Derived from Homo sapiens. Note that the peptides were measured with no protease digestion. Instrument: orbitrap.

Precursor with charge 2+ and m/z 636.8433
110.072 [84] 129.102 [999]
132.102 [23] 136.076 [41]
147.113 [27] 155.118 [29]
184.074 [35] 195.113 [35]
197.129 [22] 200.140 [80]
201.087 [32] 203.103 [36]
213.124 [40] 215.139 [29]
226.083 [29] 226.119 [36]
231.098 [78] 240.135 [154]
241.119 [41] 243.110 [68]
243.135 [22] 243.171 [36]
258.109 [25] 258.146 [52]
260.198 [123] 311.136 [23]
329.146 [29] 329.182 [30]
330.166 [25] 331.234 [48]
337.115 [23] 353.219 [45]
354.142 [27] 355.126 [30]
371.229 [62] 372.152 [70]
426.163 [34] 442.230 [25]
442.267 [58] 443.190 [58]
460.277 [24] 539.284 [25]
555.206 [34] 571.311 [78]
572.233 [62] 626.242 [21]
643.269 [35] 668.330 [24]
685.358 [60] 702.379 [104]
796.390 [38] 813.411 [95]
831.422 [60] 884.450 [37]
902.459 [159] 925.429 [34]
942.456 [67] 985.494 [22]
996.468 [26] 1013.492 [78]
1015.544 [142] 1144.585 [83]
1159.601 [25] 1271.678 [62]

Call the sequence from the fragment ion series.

The precursor, m/z 636.8433 with charge state 2+, has neutral mass 1271.672 Da.

From the C-terminus, the y series, with water plus one proton (19.018) as its origin:
y1 132.102: +113.084 = L/I
y2 260.198: +128.096 = K
y3 331.234: +71.036 = A
y4 460.277: +129.043 = E
y6 702.379: +242.102 = a gap that may be N + Q (this step gives no order)
y7 831.422: +129.043 = E
y8 902.459: +71.037 = A
y9 1015.544: +113.085 = L/I
y10 1144.585: +129.041 = E
Interval from the last y ion to the full peptide (MH+): 128.09 = K

b series (read from the N-terminus; start 1.007, a proton):
b2 258.146: +257.139 = a gap that may be E + K, or R + T (this step gives no order)
b3 371.229: +113.083 = L/I
b4 442.267: +71.038 = A
b5 571.311: +129.044 = E
b6 685.358: +114.047 = N
b7 813.411: +128.053 = Q
b8 942.456: +129.045 = E
b9 1013.492: +71.036 = A
From the last b ion up to MH+ less water: 241.18 = a gap that may be K + L/I (this step gives no order)

The assignment is KEIAENQEAKL, and calculation gives its mass as 1271.672 Da. The steps do not tell L from I, so the letters chosen there are not shown by the ladders.

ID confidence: secure, 99%
Annotation:
y1 132.10
internal-AK 200.14
internal-AE 201.09
internal-EI-CO 215.14
b2-H2O 240.14
b2-NH3 241.12
internal-NQ 243.11
internal-EI 243.14
y2-NH3 243.17
internal-QE 258.11
b2 258.15
y2 260.20
internal-QEA-H2O 311.14
internal-QEA 329.15
internal-EAK 329.18
y3 331.23
b3-H2O 353.22
internal-ENQ-H2O 354.14
b3 371.23
internal-ENQ 372.15
b4 442.27
internal-AENQ 443.19
y4 460.28
b5 571.31
b6-NH3 668.33
b6 685.36
y6 702.38
b7-NH3 796.39
b7 813.41
y7 831.42
y8-H2O 884.45
y8 902.46
b8-NH3 925.43
b8 942.46
a9 985.49
b9-NH3 996.47
b9 1013.49
y9 1015.54
y10 1144.59